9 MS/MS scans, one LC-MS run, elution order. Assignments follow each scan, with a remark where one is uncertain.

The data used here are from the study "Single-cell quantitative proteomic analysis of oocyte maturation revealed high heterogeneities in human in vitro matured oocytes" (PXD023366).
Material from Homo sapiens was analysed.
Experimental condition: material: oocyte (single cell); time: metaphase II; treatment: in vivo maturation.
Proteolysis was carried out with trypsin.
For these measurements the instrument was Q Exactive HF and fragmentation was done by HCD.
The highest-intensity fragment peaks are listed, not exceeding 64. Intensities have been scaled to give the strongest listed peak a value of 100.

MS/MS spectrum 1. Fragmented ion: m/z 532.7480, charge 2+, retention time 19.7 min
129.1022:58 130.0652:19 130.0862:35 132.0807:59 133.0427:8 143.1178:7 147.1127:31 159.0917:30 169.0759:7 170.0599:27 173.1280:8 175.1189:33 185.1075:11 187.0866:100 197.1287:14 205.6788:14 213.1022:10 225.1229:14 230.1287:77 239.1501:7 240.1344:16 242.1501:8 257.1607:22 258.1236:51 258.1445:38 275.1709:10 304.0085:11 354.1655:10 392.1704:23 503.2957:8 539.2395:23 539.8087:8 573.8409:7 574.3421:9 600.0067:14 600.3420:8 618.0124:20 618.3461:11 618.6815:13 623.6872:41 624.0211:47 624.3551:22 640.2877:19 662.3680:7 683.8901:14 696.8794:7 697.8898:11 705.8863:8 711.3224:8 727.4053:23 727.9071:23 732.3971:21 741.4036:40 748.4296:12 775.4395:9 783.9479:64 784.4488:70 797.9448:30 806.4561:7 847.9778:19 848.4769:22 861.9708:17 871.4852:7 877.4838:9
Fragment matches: 175.1189 (y1 +R); 392.1704 (y3 +GC[Carbamidomethyl]); 539.2395 (y4 +F); 640.2877 (y5 +T); 711.3224 (y6 +A); 354.1655 (b3 +ELE[Dehydrated]); 225.1229 (b2-H2O); 133.0427 (imm(C(cam)))
Proposed peptides: {"ELE[Dehydrated]ATFGC[Carbamidomethyl]R": "doubtful, 20%", "E[Dehydrated]LEATFGC[Carbamidomethyl]R": "doubtful, 20%"}

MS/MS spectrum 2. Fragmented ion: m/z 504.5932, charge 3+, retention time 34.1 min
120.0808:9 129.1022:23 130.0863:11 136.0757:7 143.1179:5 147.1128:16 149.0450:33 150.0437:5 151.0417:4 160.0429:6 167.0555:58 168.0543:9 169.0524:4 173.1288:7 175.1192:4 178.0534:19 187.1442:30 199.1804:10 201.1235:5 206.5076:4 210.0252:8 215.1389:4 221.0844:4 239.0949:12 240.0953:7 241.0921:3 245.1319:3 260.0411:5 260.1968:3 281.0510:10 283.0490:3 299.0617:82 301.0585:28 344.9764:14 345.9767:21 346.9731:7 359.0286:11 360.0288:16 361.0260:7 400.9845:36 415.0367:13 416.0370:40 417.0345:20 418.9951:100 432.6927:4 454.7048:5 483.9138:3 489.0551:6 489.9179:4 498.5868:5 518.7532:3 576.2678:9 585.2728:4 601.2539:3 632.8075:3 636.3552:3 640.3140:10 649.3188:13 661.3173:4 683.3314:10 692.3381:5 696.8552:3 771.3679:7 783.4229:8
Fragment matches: no ion series assigned
Proposed peptides: unassigned

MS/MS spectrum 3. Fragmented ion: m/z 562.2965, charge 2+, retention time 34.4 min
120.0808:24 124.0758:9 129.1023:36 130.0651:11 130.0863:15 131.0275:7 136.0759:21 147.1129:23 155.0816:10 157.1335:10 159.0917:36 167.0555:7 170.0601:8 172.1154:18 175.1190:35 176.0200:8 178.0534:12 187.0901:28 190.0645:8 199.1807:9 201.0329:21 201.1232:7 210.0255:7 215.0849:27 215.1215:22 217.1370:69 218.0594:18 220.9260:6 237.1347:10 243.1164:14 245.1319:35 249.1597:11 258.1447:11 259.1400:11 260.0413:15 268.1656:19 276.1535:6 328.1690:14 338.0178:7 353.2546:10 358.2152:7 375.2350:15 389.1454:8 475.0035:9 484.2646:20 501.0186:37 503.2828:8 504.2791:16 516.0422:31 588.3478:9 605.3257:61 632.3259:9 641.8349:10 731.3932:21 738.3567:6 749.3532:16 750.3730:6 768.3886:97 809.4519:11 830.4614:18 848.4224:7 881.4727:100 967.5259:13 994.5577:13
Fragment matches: no ion series assigned
Proposed peptides: not identified

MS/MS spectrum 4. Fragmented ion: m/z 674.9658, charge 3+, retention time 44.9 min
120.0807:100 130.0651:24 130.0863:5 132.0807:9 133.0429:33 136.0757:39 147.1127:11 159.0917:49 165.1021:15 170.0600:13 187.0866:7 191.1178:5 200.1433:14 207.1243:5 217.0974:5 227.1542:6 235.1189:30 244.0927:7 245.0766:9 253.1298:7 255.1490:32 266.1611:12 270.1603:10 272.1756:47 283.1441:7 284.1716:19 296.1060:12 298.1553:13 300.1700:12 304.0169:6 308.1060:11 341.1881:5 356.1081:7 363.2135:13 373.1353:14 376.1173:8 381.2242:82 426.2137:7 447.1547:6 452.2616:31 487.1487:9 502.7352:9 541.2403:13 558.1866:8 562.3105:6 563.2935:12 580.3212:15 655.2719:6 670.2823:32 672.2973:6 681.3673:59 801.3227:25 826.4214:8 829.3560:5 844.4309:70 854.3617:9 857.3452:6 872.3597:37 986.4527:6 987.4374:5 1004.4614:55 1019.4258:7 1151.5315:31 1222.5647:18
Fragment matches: 147.1127 (y1 +K); 284.1716 (y2 +H); 381.2242 (y3 +P); 191.1178 (y3^2+); 452.2616 (y4 +A); 580.3212 (y5 +Q); 681.3673 (y6 +T); 341.1881 (y6^2+); 844.4309 (y7 +Y); 1004.4614 (y8 +C[Carbamidomethyl]); 502.7352 (y8^2+); 1151.5315 (y9 +F); 1222.5647 (y10 +A); 300.1700 (b2 +WL); 801.3227 (b6); 872.3597 (b7 +A); 1019.4258 (b8 +F); 130.0863 (y1-NH3); 266.1611 (y2-H2O); 363.2135 (y3-H2O); 563.2935 (y5-NH3); 826.4214 (y7-H2O); 986.4527 (y8-H2O); 987.4374 (y8-NH3); 272.1756 (a2); 207.1243 (int. PH-CO); 235.1189 (int. PH); 308.1060 (int. FC[Carbamidomethyl]); 120.0807 (imm(F)); 133.0429 (imm(C(cam))); 136.0757 (imm(Y)); 159.0917 (imm(W))
Proposed peptides: {"WLQD[Dehydrated]EM[Oxidation]AFC[Carbamidomethyl]YTQAPHK": "tentative, 50%", "WLQDE[Dehydrated]M[Oxidation]AFC[Carbamidomethyl]YTQAPHK": "tentative, 40%"}
Species: Homo sapiens

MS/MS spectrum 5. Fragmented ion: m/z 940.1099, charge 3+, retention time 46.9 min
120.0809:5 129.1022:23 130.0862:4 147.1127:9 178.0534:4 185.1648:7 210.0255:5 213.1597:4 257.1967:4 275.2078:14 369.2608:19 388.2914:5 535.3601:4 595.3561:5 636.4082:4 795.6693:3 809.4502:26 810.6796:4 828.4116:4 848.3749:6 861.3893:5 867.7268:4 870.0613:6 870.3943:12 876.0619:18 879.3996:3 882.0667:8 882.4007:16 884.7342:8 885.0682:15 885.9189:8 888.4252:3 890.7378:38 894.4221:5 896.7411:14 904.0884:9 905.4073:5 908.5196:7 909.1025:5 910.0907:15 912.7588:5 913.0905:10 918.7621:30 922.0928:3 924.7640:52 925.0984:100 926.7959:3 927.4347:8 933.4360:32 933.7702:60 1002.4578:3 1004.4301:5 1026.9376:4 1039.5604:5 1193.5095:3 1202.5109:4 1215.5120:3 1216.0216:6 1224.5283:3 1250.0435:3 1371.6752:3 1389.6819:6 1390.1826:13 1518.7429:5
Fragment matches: 147.1127 (y1 +K); 275.2078 (y2 +K); 388.2914 (y3 +L); 535.3601 (y4 +F); 636.4082 (y5 +T); 213.1597 (b2 +LV); 369.2608 (b3 +R); 595.3561 (b5 +PE); 809.4502 (b7 +VD); 908.5196 (b8 +V); 1039.5604 (b9 +M); 1371.6752 (b12 +C[Carbamidomethyl]TA); 1518.7429 (b13 +F); 1216.0216 (b20^2+); 129.1022 (y1-H2O); 130.0862 (y1-NH3); 257.1967 (y2-H2O); 185.1648 (a2); 120.0809 (imm(F))
Proposed peptides: {"LVRPEVDVMC[Carbamidomethyl]TAFH[Oxidation]DNEETFLKK with an aluminium ion in place of three protons (+23.958 Da) (unlocalised)": "fairly confident, 85%"}
Species: Homo sapiens

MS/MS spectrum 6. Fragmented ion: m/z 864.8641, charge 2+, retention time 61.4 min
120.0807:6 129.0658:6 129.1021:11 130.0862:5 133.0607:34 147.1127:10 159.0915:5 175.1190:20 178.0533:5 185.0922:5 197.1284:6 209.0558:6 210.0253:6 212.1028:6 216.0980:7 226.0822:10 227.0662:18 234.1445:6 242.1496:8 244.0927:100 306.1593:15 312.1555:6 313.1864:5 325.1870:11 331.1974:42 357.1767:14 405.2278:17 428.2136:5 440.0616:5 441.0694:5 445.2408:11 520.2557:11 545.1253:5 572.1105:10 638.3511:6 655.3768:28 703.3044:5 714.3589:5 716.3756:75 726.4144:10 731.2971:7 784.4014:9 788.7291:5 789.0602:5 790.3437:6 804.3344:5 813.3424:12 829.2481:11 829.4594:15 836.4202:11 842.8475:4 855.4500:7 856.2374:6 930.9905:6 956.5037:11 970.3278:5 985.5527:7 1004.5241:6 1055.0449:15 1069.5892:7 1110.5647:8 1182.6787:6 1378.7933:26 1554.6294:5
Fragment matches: 175.1190 (y1 +R); 306.1593 (y2 +M); 405.2278 (y3 +V); 520.2557 (y4 +D); 716.3756 (y6 +PV); 829.4594 (y7 +I); 129.0658 (b2 +GA); 440.0616 (b4 +E[Cation:Fe]E); 312.1555 (int. PVD)
Proposed peptides: {"GAEEMETVIPVDVMR, carrying an iron(III) ion in place of three protons (+52.911 Da) at an undetermined site": "fairly confident, 90%"}
Species: Homo sapiens

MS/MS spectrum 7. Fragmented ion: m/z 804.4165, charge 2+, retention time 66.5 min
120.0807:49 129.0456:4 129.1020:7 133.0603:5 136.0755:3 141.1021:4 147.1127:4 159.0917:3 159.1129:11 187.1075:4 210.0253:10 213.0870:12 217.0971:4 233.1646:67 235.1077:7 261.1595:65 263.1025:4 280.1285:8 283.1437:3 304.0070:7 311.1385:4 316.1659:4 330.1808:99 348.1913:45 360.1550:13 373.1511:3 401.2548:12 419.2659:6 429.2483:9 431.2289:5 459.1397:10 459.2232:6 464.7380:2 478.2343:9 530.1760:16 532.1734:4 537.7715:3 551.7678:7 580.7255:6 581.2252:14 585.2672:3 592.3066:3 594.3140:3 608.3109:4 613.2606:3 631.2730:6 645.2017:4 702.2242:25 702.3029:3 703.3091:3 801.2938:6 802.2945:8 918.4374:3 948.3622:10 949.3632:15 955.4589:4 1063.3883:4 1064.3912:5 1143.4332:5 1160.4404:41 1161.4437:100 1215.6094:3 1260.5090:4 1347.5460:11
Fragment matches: 133.0603 (y1 +N); 280.1285 (y2 +F); 955.4589 (b8); 478.2343 (b8^2+); 551.7678 (b9^2+ +F); 1215.6094 (b10 +I); 608.3109 (b10^2+); 263.1025 (y2-NH3); 187.1075 (a2); 120.0807 (imm(F))
Proposed peptides: {"VDDKVNFHFILFN": "doubtful, 30%"}

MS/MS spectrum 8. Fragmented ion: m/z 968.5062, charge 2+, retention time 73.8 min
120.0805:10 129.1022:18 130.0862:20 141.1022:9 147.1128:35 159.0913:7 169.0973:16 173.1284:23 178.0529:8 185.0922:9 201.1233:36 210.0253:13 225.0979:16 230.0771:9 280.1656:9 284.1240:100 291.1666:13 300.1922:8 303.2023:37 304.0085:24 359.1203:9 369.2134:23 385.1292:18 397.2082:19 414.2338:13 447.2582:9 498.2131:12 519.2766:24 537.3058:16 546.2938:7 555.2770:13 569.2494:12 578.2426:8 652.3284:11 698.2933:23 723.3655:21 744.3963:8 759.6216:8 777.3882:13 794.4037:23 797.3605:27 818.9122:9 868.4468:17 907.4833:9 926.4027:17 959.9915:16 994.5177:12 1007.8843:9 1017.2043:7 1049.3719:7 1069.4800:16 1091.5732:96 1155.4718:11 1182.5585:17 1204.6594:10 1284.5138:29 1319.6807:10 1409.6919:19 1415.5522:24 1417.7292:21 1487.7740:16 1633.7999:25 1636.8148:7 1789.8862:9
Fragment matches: 147.1128 (y1 +K); 303.2023 (y3 +GV); 519.2766 (y5 +TD); 1069.4800 (y10); 1182.5585 (y11 +L); 1409.6919 (y13 +NL); 1636.8148 (y15 +NL); 818.9122 (y15^2+); 868.4468 (y16^2+ +V); 201.1233 (b2 +SL); 300.1922 (b3 +V); 414.2338 (b4 +N); 1417.7292 (b13); 1633.7999 (b15 +TD); 1789.8862 (b17 +GV); 129.1022 (y1-H2O); 130.0862 (y1-NH3); 498.2131 (y9-NH3^2+); 397.2082 (b4-NH3); 173.1284 (a2); 959.9915 (precursor-NH3^2+)
Proposed peptides: {"SLVNLNLLGNELDTDGVK + a sodium ion in place of a proton (+21.982 Da) (site open)": "fairly confident, 90%"}
Species: Homo sapiens

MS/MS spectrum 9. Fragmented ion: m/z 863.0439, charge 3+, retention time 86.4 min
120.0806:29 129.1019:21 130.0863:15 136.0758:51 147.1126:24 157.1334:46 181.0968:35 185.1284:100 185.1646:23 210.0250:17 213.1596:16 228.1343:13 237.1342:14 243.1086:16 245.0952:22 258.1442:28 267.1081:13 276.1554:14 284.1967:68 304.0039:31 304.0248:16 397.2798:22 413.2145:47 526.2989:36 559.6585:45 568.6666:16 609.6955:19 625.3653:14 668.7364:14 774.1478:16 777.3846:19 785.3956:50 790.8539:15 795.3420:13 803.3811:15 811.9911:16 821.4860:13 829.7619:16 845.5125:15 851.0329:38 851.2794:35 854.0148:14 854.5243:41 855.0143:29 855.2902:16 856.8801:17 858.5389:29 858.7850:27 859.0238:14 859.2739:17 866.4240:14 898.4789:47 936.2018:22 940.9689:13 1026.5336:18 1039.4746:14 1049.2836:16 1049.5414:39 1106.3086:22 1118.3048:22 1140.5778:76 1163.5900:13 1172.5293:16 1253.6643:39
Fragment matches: 147.1126 (y1 +K); 276.1554 (y2 +E); 413.2145 (y3 +H); 526.2989 (y4 +L); 625.3653 (y5 +V); 785.3956 (y6 +C[Carbamidomethyl]); 898.4789 (y7 +L); 1026.5336 (y8 +Q); 1140.5778 (y9 +N); 1253.6643 (y10 +L); 245.0952 (b2 +M[Oxidation]P); 936.2018 (b7); 1049.2836 (b8 +L); 129.1019 (y1-H2O); 130.0863 (y1-NH3); 258.1442 (y2-H2O); 181.0968 (b2-CH4SO); 1118.3048 (b9-H2O); 136.0758 (imm(Y))
Proposed peptides: {"M[Oxidation]PC[Carbamidomethyl]AEDYLSVVLNQLC[Carbamidomethyl]VLHEK with an iron(III) ion in place of three protons (+52.911 Da) (unlocalised)": "fairly confident, 85%"}
Species: Homo sapiens